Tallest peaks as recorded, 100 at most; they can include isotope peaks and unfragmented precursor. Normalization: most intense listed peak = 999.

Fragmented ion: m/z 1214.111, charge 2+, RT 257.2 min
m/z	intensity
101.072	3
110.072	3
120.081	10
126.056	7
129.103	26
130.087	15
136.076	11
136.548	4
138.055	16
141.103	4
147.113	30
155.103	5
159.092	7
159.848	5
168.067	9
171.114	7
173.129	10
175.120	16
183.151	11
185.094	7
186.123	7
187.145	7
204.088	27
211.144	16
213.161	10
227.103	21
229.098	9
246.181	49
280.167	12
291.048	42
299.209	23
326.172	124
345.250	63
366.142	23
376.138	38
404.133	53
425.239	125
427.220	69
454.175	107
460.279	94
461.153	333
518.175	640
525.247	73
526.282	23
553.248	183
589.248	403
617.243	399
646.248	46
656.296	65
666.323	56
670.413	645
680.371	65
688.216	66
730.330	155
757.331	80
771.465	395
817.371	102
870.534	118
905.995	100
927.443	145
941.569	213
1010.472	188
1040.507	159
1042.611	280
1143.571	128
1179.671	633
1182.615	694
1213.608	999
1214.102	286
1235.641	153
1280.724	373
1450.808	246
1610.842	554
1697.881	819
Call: C[Pyro-carbamidomethyl]M[Oxidation]LGGVLSC[Carbamidomethyl]GLTHTAVTPLDVVK
Estimated probability: 0.90
Alternatives: -
Modified residues: cyclised carbamidomethylation on C1, oxidation on M2 and carbamidomethylation on C9
Calculated mass: 2426.2008 Da
Intensity explained: 71%
Bonds covered: 19 of 22
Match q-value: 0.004
Organism: Toxoplasma gondii
Residues whose order the peaks leave open: C1-M2, G10-L11, P18-L19
Assigned peaks: 147.11 y1 +K, 246.18 y2 +V, 345.25 y3 +V, 460.28 y4 +D, 670.41 y6 +PL, 771.47 y7 +T, 870.53 y8 +V, 941.57 y9 +A, 1042.61 y10 +T, 1179.67 y11 +H, 1280.72 y12 +T, 1450.81 y14 +GL, 1610.84 y15 +C[Carbamidomethyl], 1697.88 y16 +S, 906.00 y17++ +L, 291.05 b2 +C[Pyro-carbamidomethyl]M[Oxidation], 404.13 b3 +L, 461.15 b4 +G, 518.18 b5 +G, 617.24 b6 +V, 730.33 b7 +L, 817.37 b8 +S, 129.10 y1-H2O, 130.09 y1-NH3, 454.18 b5-CH4SO, 553.25 b6-CH4SO, 376.14 a3, 589.25 a6, 1214.10 precursor++, 171.11 internal LG, 183.15 internal PL-CO, 211.14 internal PL, 213.16 internal VL, 326.17 internal PLD, 425.24 internal PLDV, 427.22 internal TPLD, 110.07 imm(H)

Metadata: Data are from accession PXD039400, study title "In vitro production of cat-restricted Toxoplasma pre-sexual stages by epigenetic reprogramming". Organisms in this study: Homo sapiens and Toxoplasma gondii RH. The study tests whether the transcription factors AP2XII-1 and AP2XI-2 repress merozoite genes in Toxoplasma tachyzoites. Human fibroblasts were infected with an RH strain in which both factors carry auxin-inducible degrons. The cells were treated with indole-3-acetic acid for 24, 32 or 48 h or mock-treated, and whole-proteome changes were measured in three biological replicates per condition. Sample details: strain: RH AP2XII-1 mAID / AP2XI-2 mAID; material: infected human foreskin fibroblast cells; genotype: AP2XII-1 and AP2XI-2 conditional double knockdown (auxin-inducible degron); treatment: indole-3-acetic acid (AP2 depletion); time: 48 h; medium: DMEM with 10% fetal bovine serum. enzyme=trypsin. Data were collected on Q Exactive HF.